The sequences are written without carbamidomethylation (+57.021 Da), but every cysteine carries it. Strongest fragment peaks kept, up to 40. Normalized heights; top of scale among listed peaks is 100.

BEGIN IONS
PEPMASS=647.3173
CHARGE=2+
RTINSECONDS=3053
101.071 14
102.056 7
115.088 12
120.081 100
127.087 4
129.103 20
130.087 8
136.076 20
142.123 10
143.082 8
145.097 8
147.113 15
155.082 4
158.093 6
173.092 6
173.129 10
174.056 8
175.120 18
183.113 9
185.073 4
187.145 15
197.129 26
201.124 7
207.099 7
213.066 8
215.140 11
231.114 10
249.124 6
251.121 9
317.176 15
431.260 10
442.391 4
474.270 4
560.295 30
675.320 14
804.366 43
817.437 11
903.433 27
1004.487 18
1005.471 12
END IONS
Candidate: AAFTVEDWQAR
Confidence: almost certain, 99%
Molecular formula: C58H84N16O18; Explained intensity: 59%; Cleavages seen: 7 of 10; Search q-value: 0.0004; Observed mass: 1292.620 Da
Peak assignments: 101.071 immonium Q, 102.056 immonium E, 115.088 a2, 120.081 immonium F, 143.082 b2, 158.093 y1-NH3, 173.129 int TV-CO, 175.120 y1, 183.113 int TV-H2O, 201.124 int TV, 231.114 int FT-H2O, 249.124 int FT, 560.295 y4, 675.320 y5, 804.366 y6, 903.433 y7, 1004.487 y8

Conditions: Conditions of this sample: organism: Treponema sp. T19; material: cell pellet. The proteins were cleaved with trypsin. Instrument | Q Exactive.